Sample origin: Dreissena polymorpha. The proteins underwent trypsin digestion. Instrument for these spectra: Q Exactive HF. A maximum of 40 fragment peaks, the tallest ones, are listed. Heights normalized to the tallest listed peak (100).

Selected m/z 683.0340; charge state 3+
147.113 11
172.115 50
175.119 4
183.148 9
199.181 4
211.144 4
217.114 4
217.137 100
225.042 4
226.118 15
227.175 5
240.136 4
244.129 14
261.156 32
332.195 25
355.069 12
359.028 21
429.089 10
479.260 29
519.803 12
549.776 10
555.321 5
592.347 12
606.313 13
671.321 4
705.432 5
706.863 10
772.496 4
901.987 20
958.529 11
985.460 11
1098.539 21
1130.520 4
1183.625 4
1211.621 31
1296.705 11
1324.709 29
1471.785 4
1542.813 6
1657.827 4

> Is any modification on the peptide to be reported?
No, none to report.

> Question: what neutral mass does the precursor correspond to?
2046.080 Da [(m/z − 1.00728) × 3].

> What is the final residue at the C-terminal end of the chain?
That is lysine (K).

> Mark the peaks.
147.113 y1 +K, 261.156 y2 +N, 332.195 y3 +A, 479.260 y4 +F, 240.136 y4^2, 592.347 y5 +I, 705.432 y6 +L, 901.987 y16^2, 958.529 y17^2 +L, 1130.520 b10, 244.129 y2-NH3, 217.137 a2, 199.181 internal-LL-CO, 227.175 internal-LL

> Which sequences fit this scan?
MLGEDELRDAVLLIFANK (prob. 99%)